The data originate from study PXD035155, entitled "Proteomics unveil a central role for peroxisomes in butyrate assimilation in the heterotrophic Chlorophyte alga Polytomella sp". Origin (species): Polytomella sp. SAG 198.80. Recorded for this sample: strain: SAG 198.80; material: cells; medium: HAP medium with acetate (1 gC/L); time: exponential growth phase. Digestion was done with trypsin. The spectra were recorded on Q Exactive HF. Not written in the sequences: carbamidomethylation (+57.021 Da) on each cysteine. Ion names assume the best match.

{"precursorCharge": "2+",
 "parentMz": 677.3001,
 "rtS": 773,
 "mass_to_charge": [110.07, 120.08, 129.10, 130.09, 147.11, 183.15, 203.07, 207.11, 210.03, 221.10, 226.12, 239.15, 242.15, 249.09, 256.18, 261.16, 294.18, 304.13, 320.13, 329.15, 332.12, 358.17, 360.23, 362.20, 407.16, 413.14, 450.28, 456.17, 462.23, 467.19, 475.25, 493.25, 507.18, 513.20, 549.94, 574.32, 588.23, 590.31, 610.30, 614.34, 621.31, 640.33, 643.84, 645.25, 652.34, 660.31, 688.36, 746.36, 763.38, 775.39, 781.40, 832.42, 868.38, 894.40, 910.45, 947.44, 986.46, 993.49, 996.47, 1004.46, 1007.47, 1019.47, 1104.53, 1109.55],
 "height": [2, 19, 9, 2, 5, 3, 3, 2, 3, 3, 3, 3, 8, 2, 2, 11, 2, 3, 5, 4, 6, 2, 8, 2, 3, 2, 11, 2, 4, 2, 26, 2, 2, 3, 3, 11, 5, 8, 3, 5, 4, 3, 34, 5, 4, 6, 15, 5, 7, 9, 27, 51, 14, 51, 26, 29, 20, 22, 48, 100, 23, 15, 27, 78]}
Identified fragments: y10 at 1004.46 | y8 at 832.42 | y9 at 947.44 | y4 at 475.25 | y10-H2O at 986.46 | immonium F at 120.08 | y6 at 688.36 | y2 at 261.16 | y5 at 574.32 | y1-H2O at 129.10 | y7 at 775.39 | y3 at 360.23 | b3-H2O at 332.12 | y1 at 147.11 | internal FGD at 320.13 | internal NVD at 329.15 | b2 at 203.07 | b4 at 407.16 | y1-NH3 at 130.09 | internal GSNV at 358.17
Peptide call: DSFGDGSNVDVNK
Estimated probability: 99%
Other possibilities: n/a
Modifications: none | Theoretical neutral mass: 1352.5844 Da | Error: +0.9 ppm | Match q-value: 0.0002 | Source protein: protein-L-isoaspartate(D-aspartate) O-methyltransferase (PPAR00522_LOCUS15315, A0A7S0YKS6) | Precursor neutral mass: 1352.586 Da | Order not shown by the fragments: D1-S2